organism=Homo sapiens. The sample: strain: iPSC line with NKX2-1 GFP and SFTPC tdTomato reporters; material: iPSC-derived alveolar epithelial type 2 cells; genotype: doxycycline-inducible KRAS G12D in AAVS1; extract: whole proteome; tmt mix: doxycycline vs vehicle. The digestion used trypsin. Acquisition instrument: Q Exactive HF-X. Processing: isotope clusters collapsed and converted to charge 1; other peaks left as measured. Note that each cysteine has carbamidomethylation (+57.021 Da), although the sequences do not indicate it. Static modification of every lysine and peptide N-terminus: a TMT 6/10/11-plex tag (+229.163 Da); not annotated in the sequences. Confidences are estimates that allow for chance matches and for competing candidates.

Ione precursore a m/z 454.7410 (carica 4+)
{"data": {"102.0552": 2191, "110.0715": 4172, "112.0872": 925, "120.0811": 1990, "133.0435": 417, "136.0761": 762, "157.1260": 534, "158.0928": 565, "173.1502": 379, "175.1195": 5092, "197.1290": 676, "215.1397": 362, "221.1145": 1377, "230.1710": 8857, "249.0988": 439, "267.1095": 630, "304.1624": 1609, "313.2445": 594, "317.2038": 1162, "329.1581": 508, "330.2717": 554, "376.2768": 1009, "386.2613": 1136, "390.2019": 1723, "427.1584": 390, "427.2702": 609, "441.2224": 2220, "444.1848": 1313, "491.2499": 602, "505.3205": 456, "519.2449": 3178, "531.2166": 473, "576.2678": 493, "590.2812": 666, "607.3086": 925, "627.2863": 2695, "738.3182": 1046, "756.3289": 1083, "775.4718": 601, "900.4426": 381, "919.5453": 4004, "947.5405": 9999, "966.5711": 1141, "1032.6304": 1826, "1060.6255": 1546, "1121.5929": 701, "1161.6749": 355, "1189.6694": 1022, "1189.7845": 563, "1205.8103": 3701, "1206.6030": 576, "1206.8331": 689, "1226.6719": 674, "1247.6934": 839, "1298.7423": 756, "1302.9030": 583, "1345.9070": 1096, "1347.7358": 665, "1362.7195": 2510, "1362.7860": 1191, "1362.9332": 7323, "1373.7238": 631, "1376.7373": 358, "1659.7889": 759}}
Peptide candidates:
#1 CEAKLEGEHER (0.99)
Elemental formula: C70[13C]8H128N20[15N]2O25S; Theoretical neutral mass: 1814.9351 Da; Bonds covered: 9 of 10; Source protein: Zinc finger CCCH domain-containing protein 13 (ZC3H13, Q5T200); Residues: 1390-1400; Protein's organism: Homo sapiens; Precursor neutral mass: 1814.935 Da; Stretches of unproven order: G7-E8
Fragment ions:
  102.0552 imm(E)
  110.0715 imm(H)
  112.0872 imm(R-NH3)
  133.0435 imm(C(cam))
  158.0928 y1-NH3
  175.1195 y1
  221.1145 y3++
  230.1710 intact tag
  304.1624 y2
  390.2019 b1
  441.2224 y3
  491.2499 a2
  519.2449 b2
  590.2812 b3
  627.2863 y5
  738.3182 y6-H2O
  756.3289 y6
  919.5453 a4
  947.5405 b4
  1032.6304 a5
  1060.6255 b5
  1161.6749 a6
  1189.6694 b6
  1226.6719 y8